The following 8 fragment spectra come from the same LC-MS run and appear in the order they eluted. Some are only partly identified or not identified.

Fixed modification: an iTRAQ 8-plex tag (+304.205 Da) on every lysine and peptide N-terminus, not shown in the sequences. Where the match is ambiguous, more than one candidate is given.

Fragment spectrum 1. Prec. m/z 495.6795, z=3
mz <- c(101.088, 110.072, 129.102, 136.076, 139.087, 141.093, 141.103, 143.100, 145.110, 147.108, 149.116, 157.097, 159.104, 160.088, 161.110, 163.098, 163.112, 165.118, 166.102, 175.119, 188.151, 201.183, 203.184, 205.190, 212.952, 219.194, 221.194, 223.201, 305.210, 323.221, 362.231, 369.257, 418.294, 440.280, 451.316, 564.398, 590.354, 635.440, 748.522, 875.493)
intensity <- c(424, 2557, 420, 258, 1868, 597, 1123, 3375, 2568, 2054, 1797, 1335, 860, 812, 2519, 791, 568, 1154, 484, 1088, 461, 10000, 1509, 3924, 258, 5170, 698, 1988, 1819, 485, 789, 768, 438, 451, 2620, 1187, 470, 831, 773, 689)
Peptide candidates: not identified
Observed mass: 1484.017 Da

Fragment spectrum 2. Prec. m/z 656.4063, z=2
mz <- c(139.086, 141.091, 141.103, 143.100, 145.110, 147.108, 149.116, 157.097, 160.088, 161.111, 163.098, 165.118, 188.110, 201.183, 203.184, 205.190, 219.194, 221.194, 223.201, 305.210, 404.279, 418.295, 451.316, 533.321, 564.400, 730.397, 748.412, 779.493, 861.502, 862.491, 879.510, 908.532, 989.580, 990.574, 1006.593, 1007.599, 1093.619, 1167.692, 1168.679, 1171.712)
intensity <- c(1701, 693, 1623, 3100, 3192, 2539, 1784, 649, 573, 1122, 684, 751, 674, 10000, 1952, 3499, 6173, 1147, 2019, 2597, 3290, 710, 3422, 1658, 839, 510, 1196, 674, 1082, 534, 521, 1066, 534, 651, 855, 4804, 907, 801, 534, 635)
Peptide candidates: {"VSADALK": "tentative"}
Observed mass: 1310.798 Da
Interpreted peaks:
  451.316 y_1
  404.279 b_1
  305.210 cleaved tag
  748.412 b_5
  861.502 b_6
  908.532 y_6
  564.400 y_2
  730.397 b_5-H2O

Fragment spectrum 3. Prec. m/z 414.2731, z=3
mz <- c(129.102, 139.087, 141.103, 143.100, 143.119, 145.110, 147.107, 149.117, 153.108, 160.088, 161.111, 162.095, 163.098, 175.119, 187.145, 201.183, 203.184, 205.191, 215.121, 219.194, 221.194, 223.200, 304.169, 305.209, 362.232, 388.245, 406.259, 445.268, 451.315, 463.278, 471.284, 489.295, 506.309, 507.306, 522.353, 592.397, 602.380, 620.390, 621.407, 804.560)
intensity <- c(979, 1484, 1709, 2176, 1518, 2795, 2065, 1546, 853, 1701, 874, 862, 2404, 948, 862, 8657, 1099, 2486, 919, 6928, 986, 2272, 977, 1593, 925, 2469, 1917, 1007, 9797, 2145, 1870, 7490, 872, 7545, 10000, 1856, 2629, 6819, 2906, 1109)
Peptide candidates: unassigned
Observed mass: 1239.797 Da

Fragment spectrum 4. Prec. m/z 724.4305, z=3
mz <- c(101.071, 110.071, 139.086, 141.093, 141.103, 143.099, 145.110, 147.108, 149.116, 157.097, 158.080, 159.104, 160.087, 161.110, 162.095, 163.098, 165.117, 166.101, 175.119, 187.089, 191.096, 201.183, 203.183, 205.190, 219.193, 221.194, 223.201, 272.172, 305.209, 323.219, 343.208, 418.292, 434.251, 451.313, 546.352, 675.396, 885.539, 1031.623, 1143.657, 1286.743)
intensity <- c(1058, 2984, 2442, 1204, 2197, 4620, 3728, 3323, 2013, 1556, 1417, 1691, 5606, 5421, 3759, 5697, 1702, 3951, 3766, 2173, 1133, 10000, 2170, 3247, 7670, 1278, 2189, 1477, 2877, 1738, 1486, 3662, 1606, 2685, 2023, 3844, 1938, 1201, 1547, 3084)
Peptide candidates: no confident match
Observed mass: 2170.270 Da

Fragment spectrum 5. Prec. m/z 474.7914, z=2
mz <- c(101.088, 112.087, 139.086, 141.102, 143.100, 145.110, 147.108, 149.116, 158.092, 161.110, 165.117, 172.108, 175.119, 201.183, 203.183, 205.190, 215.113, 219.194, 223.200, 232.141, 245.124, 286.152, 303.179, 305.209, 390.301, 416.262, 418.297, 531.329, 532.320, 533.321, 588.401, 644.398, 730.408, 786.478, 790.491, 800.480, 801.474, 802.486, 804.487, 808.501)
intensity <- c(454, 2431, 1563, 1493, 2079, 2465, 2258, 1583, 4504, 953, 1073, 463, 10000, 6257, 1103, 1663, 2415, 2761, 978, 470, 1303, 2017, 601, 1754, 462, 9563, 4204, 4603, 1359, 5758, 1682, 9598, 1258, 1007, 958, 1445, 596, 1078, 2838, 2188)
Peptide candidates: no confident match
Observed mass: 947.568 Da

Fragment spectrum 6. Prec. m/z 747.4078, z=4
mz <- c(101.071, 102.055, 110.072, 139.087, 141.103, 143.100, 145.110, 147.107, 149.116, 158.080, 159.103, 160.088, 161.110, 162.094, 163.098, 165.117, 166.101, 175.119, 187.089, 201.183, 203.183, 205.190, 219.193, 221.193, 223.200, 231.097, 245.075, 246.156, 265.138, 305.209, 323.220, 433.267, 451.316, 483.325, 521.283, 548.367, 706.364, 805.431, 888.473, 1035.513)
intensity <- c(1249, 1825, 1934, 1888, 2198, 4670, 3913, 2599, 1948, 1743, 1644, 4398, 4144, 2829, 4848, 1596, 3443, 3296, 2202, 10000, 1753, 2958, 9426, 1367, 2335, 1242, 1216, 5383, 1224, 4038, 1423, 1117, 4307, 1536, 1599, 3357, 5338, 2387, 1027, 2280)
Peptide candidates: none found
Observed mass: 2985.602 Da

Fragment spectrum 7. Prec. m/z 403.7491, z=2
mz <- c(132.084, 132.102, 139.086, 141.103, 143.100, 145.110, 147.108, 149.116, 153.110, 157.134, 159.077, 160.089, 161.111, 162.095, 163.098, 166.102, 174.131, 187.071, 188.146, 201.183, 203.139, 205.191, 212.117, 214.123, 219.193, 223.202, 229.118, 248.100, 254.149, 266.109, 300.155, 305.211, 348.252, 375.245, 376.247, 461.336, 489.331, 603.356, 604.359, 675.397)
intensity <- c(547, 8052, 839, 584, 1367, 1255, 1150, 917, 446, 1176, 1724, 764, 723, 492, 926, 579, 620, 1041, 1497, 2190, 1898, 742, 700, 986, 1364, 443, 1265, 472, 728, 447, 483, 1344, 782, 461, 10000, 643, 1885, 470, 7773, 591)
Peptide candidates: none found
Observed mass: 805.484 Da

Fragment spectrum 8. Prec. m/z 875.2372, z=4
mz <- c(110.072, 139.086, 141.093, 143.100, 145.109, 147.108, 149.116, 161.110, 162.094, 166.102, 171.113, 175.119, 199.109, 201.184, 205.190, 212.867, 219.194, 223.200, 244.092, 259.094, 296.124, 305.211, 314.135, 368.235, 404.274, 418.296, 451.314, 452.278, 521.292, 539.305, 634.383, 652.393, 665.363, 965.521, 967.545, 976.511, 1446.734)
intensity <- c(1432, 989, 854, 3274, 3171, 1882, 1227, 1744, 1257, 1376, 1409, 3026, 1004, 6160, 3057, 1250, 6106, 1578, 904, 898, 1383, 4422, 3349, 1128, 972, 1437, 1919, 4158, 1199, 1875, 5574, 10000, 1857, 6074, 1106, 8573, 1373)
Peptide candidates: {"FSIPTDPTTNEGLLTVVKPVDFELTR": "fairly confident"}
Theoretical neutral mass: 3496.9279 Da; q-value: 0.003; Observed mass: 3496.920 Da
Interpreted peaks:
  652.393 b_3
  976.511 y_8
  965.521 b_6
  634.383 b_3-H2O
  305.211 cleaved tag
  452.278 b_1
  314.135 internal PTD
  175.119 y_1
  539.305 b_2
  665.363 y_5
  171.113 internal GL
  296.124 internal PTD-H2O
  521.292 b_2-H2O
  244.092 internal NE

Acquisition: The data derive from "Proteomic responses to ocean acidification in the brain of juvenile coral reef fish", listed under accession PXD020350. The sample derives from Acanthochromis polyacanthus. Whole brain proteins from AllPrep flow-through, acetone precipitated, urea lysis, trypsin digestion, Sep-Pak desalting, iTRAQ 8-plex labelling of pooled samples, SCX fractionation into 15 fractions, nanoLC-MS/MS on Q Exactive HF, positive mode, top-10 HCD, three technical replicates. The sample: material: whole brain; time: juvenile, 5 weeks old; extract: protein, tryptic peptides, SCX fractionated; mixed channels: control and elevated CO2 (short-term, long-term, inter-generational) for sensitive and tolerant parental phenotypes. Proteolytic enzyme: trypsin. Instrument used: Q Exactive HF.